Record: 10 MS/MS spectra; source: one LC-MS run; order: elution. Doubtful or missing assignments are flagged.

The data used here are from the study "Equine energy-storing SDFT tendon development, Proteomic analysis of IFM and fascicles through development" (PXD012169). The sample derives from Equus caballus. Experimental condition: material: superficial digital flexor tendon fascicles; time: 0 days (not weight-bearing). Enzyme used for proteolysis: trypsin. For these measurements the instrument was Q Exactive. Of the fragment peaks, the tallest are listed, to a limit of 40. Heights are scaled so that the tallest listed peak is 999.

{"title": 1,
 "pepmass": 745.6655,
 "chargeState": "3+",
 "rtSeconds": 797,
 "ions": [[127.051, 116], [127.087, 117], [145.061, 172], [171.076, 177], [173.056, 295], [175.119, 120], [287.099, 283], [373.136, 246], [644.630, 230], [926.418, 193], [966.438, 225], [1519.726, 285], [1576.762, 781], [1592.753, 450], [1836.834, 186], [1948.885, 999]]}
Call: DGNP[+15.9949]GSDGPP[+15.9949]GRDGQP[+15.9949]GHKGER [20%]; or DGNPGSDGP[+15.9949]P[+15.9949]GRDGQP[+15.9949]GHKGER [15%]; or something unlisted [65%]
Peak identities under the best match: 1948.885 -> y19, 1576.762 -> y15, 173.056 -> b2, 1519.726 -> y14, 287.099 -> b3, 373.136 -> int(P[+15.9949]GSD), 966.438 -> y19-17^2, 171.076 -> int(P[+15.9949]G), 145.061 -> a2, 175.119 -> y1

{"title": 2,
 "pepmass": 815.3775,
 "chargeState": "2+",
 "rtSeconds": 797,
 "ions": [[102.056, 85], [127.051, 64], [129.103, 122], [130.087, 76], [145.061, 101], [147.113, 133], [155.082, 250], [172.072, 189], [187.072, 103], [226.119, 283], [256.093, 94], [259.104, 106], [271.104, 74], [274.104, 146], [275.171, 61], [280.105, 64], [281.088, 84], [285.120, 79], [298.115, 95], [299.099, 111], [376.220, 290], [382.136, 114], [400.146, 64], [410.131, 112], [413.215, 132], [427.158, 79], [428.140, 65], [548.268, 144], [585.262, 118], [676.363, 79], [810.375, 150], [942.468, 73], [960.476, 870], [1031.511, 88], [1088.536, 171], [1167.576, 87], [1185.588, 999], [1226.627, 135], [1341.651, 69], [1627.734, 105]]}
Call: GNSGEPGAP[+15.9949]GNKGDTGAK [70%]; or something unlisted [30%]
Peak identities: 1185.588 -> y13, 960.476 -> y10, 376.220 -> y4, 226.119 -> int(PGA), 155.082 -> int(PG), 172.072 -> b2, 1088.536 -> y12, 274.104 -> int(SGE), 548.268 -> y6, 147.113 -> y1, 413.215 -> int(P[+15.9949]GNK), 129.103 -> y1-18, 585.262 -> int(P[+15.9949]GNKGD), 299.099 -> b4-17, 259.104 -> b3, 187.072 -> int(GE), 145.061 -> int(SG), 298.115 -> b4-18, 256.093 -> int(SGE-18), 1031.511 -> y11, 1167.576 -> y13-18, 102.056 -> immonium E, 285.120 -> int(P[+15.9949]GN), 427.158 -> b5-18, 676.363 -> y7, 130.087 -> y1-17, 942.468 -> y10-18, 428.140 -> b5-17, 127.051 -> int(SG-18), 275.171 -> y3

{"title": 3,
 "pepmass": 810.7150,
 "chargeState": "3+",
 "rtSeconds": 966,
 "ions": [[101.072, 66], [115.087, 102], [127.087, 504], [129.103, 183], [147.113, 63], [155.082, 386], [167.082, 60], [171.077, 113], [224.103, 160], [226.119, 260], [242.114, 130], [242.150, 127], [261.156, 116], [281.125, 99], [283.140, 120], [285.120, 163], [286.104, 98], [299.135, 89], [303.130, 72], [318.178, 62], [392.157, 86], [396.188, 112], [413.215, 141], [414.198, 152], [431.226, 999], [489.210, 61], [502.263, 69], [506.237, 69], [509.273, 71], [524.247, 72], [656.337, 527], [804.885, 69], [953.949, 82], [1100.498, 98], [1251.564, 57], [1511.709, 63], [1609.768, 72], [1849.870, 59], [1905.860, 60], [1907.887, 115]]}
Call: GPSGPQGPSGPP[+15.9949]GP[+15.9949]KGNSGEPGAP[+15.9949]GNK [65%]; or GPSGPQGPSGP[+15.9949]P[+15.9949]GPKGNSGEPGAP[+15.9949]GNK [5%]; or something unlisted [30%]
Peak identities under the best match: 431.226 -> y4, 656.337 -> y7, 127.087 -> a2, 155.082 -> b2, 226.119 -> int(PQ), 129.103 -> y1-18, 285.120 -> int(P[+15.9949]GN), 224.103 -> b3-18, 414.198 -> y4-17, 413.215 -> y4-18, 242.114 -> b3, 242.150 -> int(P[+15.9949]K), 283.140 -> int(GPQ), 261.156 -> y2, 171.077 -> int(P[+15.9949]G), 396.188 -> b5, 281.125 -> b4-18, 1100.498 -> y12, 299.135 -> b4, 953.949 -> y21^2, 524.247 -> b6, 509.273 -> int(PP[+15.9949]GP[+15.9949]K), 502.263 -> y5, 804.885 -> y17^2, 506.237 -> b6-18, 101.072 -> immonium Q, 1511.709 -> y16, 147.113 -> y1, 318.178 -> y3, 1849.870 -> y20

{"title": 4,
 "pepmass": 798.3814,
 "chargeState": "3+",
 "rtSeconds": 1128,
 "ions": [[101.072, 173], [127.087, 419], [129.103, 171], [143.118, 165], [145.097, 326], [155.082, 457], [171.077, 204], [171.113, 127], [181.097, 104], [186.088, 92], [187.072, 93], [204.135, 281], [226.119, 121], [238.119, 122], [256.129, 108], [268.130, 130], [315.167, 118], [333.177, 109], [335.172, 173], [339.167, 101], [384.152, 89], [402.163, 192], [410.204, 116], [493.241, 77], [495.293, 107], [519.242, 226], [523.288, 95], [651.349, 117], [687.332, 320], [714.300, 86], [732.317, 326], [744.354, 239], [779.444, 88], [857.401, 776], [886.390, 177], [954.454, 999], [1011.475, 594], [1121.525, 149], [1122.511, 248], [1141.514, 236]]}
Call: no reliable match

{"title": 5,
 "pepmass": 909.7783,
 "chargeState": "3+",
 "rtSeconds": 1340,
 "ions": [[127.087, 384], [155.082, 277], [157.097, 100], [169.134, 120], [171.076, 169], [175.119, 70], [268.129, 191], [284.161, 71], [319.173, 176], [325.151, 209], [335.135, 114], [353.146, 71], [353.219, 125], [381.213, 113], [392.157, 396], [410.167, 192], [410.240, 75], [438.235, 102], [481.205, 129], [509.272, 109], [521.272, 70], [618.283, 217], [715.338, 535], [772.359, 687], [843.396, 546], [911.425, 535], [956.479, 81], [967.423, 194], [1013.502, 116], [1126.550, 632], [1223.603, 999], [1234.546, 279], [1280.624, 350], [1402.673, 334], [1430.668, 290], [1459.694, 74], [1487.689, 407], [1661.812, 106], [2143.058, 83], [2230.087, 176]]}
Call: QGPSGASGERGPP[+15.9949]GPVGPP[+15.9949]GLAGPP[+15.9949]GESGR [35%]; or something unlisted [65%]
Peak identities: 1223.603 -> y13, 772.359 -> y8, 1126.550 -> y12, 843.396 -> y9, 715.338 -> y7, 1487.689 -> b17-17, 127.087 -> int(GP-28), 1280.624 -> y14, 1430.668 -> b16-17, 1234.546 -> b14-17, 155.082 -> int(GP), 618.283 -> y6, 325.151 -> int(GPP[+15.9949]G), 967.423 -> b11-17, 410.167 -> b5-17, 268.129 -> int(GPP[+15.9949]), 319.173 -> y3, 2230.087 -> y24, 171.076 -> int(P[+15.9949]G), 481.205 -> b6-17, 1013.502 -> y11, 381.213 -> int(PP[+15.9949]GL), 509.272 -> int(PP[+15.9949]GLAG), 157.097 -> int(VG), 2143.058 -> y23, 956.479 -> y10, 284.161 -> int(P[+15.9949]GL), 353.146 -> b4-17, 175.119 -> y1, 521.272 -> int(PP[+15.9949]GPVG)

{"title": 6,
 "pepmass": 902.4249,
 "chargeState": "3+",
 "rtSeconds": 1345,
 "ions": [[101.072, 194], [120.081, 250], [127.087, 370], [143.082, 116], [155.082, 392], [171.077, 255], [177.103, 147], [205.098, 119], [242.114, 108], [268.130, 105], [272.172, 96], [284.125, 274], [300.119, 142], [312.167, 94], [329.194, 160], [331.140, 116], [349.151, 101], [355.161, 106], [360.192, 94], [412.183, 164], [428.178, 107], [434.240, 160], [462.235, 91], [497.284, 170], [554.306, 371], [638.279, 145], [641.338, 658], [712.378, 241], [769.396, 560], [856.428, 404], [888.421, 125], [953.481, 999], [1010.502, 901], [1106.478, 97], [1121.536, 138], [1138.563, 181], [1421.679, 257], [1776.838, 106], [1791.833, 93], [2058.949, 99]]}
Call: GFSGLQGP[+15.9949]P[+15.9949]GPP[+15.9949]GSPGEQGPSGASGPAGPR [55%]; or GFSGLQGPP[+15.9949]GPP[+15.9949]GSP[+15.9949]GEQGPSGASGPAGPR [5%]; or something unlisted [40%]
Peak identities under the best match: 953.481 -> y11, 1010.502 -> y12, 641.338 -> y7, 769.396 -> y9, 856.428 -> y10, 155.082 -> int(GP), 554.306 -> y6, 127.087 -> int(GP-28), 284.125 -> int(GP[+15.9949]P[+15.9949]), 1421.679 -> y16, 171.077 -> int(GP[+15.9949]), 120.081 -> immonium F, 712.378 -> y8, 101.072 -> immonium Q, 1138.563 -> y13, 497.284 -> y5, 412.183 -> int(QGP[+15.9949]P[+15.9949]), 329.194 -> y3, 434.240 -> a5, 177.103 -> a2, 1121.536 -> y13-17, 888.421 -> y20^2, 205.098 -> b2, 331.140 -> b4-18, 143.082 -> int(GP[+15.9949]-28), 242.114 -> int(GSP), 355.161 -> int(PP[+15.9949]GS), 268.130 -> int(P[+15.9949]GP), 349.151 -> b4, 2058.949 -> y23, 272.172 -> y2, 312.167 -> y3-17, 462.235 -> b5

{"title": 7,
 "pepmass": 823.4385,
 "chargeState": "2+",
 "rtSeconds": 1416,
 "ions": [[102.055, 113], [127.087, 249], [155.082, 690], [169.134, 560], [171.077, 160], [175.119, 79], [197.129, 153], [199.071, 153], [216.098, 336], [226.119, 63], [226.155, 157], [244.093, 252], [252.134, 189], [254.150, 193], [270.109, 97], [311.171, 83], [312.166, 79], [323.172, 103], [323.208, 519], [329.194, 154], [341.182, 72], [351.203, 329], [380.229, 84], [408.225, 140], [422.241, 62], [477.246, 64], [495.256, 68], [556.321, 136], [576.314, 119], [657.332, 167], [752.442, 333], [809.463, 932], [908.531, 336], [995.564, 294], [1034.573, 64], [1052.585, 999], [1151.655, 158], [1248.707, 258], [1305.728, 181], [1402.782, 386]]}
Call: [+57.0215]-GEPGPVGSVGPVGAVGPR [70%]; or something unlisted [30%]
Peak identities: 1052.585 -> y12, 809.463 -> y9, 155.082 -> int(PG), 169.134 -> int(PV-28), 1402.782 -> y16, 908.531 -> y10, 216.098 -> a2, 752.442 -> y8, 351.203 -> int(PGPV), 995.564 -> y11, 1248.707 -> y14, 244.093 -> b2, 127.087 -> int(PG-28), 254.150 -> int(GPV), 252.134 -> int(PGP), 1305.728 -> y15, 1151.655 -> y13, 329.194 -> y3, 197.129 -> int(PV), 408.225 -> int(PGPVG), 556.321 -> y6, 102.055 -> immonium E, 311.171 -> int(GPVG), 312.166 -> y3-17, 175.119 -> y1, 341.182 -> int(PVGS), 495.256 -> int(PGPVGS), 1034.573 -> y12-18

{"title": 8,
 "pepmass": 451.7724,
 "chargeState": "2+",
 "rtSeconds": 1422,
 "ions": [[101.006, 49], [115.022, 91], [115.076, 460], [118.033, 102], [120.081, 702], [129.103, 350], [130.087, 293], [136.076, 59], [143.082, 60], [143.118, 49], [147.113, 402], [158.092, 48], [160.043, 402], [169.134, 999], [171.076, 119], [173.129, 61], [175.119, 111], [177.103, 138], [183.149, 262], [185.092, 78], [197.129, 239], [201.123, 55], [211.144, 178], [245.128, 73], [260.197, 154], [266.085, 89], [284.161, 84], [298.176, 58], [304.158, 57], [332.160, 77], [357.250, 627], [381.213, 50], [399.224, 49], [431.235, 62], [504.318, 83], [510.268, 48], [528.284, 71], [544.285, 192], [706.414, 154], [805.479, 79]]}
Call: PVTTFPLK [99%]
Calculated mass: 901.5273 Da
Mass error: +3.3 ppm
Intensity explained: 68%
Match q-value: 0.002
Peak identities: 169.134 -> a2, 120.081 -> immonium F, 357.250 -> y3, 147.113 -> y1, 129.103 -> y1-18, 130.087 -> y1-17, 183.149 -> int(PL-28), 197.129 -> b2, 211.144 -> int(PL), 706.414 -> y6, 260.197 -> y2, 504.318 -> y4, 805.479 -> y7, 245.128 -> int(FP), 528.284 -> b5-18, 173.129 -> int(VT-28), 298.176 -> b3, 201.123 -> int(VT), 381.213 -> b4-18, 399.224 -> b4

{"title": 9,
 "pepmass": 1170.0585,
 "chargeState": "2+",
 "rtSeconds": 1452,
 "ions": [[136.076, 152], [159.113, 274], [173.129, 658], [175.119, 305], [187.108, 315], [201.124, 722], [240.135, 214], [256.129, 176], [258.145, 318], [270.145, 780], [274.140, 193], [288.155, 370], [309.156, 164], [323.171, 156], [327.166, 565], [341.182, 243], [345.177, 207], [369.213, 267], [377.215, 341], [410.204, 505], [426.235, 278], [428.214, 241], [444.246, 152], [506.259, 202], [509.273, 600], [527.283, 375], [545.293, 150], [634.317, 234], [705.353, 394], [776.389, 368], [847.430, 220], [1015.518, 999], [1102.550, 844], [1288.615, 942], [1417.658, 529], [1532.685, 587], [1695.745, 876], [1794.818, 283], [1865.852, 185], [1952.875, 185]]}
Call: TVSVSAVYDEGESPAAAAQETTR [99%]
Calculated mass: 2338.0925 Da
Mass error: +4.3 ppm
Intensity explained: 85%
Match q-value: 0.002
Peak identities: 1015.518 -> y10, 1288.615 -> y13, 1695.745 -> y16, 1102.550 -> y11, 270.145 -> b3-18, 201.124 -> b2, 173.129 -> a2, 1532.685 -> y15, 327.166 -> int(SPAA), 1417.658 -> y14, 705.353 -> y6, 527.283 -> b6-18, 288.155 -> b3, 776.389 -> y7, 377.215 -> y3, 258.145 -> int(VSA), 187.108 -> int(VS), 175.119 -> y1, 1794.818 -> y17, 159.113 -> int(VS-28), 369.213 -> b4-18, 634.317 -> y5, 847.430 -> y8, 240.135 -> int(PAA), 345.177 -> int(SVSA), 506.259 -> y4, 274.140 -> int(SVS), 1952.875 -> y19, 1865.852 -> y18, 256.129 -> int(SPA), 136.076 -> immonium Y, 545.293 -> b6

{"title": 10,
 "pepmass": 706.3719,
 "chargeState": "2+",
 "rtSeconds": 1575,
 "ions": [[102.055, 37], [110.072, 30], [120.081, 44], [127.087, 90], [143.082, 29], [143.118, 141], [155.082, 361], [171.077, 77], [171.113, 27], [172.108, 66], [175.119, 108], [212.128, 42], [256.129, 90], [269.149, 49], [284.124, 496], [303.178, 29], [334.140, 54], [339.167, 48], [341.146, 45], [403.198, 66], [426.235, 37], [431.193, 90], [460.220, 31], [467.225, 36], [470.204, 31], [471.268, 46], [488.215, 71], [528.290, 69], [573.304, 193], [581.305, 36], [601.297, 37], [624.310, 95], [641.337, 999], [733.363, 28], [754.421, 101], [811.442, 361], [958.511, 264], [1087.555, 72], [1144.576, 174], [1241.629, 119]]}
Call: GLPGEFGLP[+15.9949]GPAGAR [90%]
Calculated mass: 1410.7256 Da
Mass error: +2.6 ppm
Intensity explained: 89%
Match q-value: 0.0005
Peak identities: 641.337 -> y7, 284.124 -> int(PGE), 155.082 -> int(PG), 811.442 -> y9, 958.511 -> y10, 573.304 -> a6, 1144.576 -> y12, 143.118 -> a2, 1241.629 -> y13, 175.119 -> y1, 754.421 -> y8, 624.310 -> y7-17, 127.087 -> int(PG-28), 431.193 -> int(PGEF), 171.077 -> int(P[+15.9949]G), 1087.555 -> y11, 488.215 -> int(PGEFG), 528.290 -> y6, 334.140 -> int(GEF), 339.167 -> int(P[+15.9949]GPA), 471.268 -> y5, 120.081 -> immonium F, 601.297 -> b6, 102.055 -> immonium E, 467.225 -> int(P[+15.9949]GPAGA), 143.082 -> int(P[+15.9949]G-28), 303.178 -> y3, 171.113 -> b2